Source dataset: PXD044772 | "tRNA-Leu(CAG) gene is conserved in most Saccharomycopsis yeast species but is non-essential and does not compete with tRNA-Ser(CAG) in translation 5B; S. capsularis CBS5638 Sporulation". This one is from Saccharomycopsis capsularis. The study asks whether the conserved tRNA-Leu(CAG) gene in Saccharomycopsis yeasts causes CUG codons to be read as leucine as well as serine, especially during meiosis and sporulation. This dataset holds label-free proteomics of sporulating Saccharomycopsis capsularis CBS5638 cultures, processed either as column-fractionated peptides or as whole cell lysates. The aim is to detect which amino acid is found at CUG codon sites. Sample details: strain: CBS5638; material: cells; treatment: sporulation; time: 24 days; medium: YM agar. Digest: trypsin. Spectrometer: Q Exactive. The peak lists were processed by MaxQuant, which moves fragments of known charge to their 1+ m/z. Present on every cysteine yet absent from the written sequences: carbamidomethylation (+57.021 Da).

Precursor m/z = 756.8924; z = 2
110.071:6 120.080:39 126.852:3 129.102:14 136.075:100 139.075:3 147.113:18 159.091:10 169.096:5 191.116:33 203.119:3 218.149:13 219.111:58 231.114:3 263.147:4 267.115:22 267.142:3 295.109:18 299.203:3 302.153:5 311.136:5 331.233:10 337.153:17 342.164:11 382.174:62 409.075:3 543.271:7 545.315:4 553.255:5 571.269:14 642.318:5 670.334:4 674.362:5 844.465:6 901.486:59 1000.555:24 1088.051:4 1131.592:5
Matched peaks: y1 (147.113), y2 (218.149), y3 (331.233), y5 (545.315), y6 (674.362), y8 (844.465), y9 (901.486), y10 (1000.555), y11 (1131.592), b2 (219.111), b3 (382.174), y1-H2O (129.102), a2 (191.116), MV-CO internal (203.119), MV internal (231.114), YM-CO internal (267.115), YM internal (295.109), FY internal (311.136), immonium F (120.080), immonium Y (136.075)
Potential peptides: {"AFYMVGGIEDVLAK": 0.99}
Mods: none
Formula: C70H109N15O20S
Monoisotopic mass: 1511.7694 Da
Bonds covered: 10 of 13
Protein match: ATP synthase subunit beta (DASC09_041120, A0AAV5QQN3)
Position in protein: 481-494
Measured neutral mass: 1511.770 Da
Order not fixed by the main ion series: A1-F2, G7-I8, D10-V11